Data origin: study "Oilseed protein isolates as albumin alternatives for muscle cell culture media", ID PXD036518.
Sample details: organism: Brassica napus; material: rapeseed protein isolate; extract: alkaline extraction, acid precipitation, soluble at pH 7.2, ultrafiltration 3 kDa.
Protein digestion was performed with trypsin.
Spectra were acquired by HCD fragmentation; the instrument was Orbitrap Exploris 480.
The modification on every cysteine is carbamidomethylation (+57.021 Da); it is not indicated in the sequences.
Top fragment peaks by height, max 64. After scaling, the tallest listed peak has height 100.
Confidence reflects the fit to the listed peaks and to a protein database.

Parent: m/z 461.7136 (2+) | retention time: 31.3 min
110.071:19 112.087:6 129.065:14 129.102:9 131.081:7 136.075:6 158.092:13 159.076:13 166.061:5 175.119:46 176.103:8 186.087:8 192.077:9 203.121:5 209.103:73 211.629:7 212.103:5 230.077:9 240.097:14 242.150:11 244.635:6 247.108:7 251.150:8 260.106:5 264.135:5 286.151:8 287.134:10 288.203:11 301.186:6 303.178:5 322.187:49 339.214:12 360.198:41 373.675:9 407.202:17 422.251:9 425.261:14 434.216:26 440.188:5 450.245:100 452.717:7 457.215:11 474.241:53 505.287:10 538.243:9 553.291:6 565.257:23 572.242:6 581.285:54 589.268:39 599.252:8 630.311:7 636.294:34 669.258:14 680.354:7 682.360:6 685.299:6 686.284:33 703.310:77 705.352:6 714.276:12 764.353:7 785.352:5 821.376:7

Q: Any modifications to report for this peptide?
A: No, none to report.

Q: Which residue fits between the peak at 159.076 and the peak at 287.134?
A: That is a gap of 128.058, so it matches glutamine (Q) (residue mass 128.059).

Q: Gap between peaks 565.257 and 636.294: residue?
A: The observed gap, 71.037, agrees with the residue mass of alanine (A), 71.037.

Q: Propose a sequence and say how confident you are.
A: TGQAMGAMR
Probability correct: 99%

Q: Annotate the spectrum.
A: 112.087 Imm-R-NH3, 131.081 a2, 158.092 y1-NH3, 159.076 b2, 175.119 y1, 260.106 internal AMG, 287.134 b3, 434.216 y4, 565.257 y5, 636.294 y6, 764.353 y7, 821.376 y8
Likely also present: AHIQMVNDNGQR [z=3] - 209.103 b2, 303.178 y2, 322.187 b3, 360.198 y3, 450.245 b4, 474.241 y4, 581.285 b5, 589.268 y5, 680.354 b6, 703.310 y6